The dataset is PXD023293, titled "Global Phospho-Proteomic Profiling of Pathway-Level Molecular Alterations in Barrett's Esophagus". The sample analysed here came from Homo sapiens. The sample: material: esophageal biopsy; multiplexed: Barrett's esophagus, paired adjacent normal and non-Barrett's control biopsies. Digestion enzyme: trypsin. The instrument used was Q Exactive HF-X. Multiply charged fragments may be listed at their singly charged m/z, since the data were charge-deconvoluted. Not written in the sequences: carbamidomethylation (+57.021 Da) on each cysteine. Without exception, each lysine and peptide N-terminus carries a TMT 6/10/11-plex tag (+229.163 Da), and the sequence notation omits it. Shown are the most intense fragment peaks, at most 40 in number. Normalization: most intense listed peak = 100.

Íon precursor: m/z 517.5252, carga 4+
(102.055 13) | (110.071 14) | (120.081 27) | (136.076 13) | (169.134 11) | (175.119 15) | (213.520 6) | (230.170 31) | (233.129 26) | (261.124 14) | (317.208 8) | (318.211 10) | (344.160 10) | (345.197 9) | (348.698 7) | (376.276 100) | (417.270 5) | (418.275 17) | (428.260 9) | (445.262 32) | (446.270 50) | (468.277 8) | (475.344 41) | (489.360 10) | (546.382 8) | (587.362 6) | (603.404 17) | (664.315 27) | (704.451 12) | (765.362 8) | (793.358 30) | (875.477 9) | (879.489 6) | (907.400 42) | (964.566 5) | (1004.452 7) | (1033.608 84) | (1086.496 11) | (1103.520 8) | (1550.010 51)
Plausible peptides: {"DGDFENPVPYTGAVK": "very strong, 99%"}
Molecular formula: C88[13C]8H145N19[15N]2O29; Explained intensity: 55%; Protein match: Endoplasmic reticulum resident protein 29 (ERP29, P30040); Protein positions: 123-137; Species: Homo sapiens; Neutral mass: 2066.072 Da; Stretches of unproven order: G2-F4, P9-Y10
Marked peaks:
- 102.055: imm(E)
- 120.081: imm(F)
- 136.076: imm(Y)
- 230.170: tag ion
- 233.129: internal-PY-CO
- 261.124: internal-PY
- 345.197: b1
- 376.276: y1
- 475.344: y2
- 546.382: y3
- 603.404: y4
- 664.315: b4
- 704.451: y5
- 765.362: a5
- 793.358: b5
- 907.400: b6
- 964.566: y7
- 1004.452: b7
- 1086.496: b8-NH3
- 1103.520: b8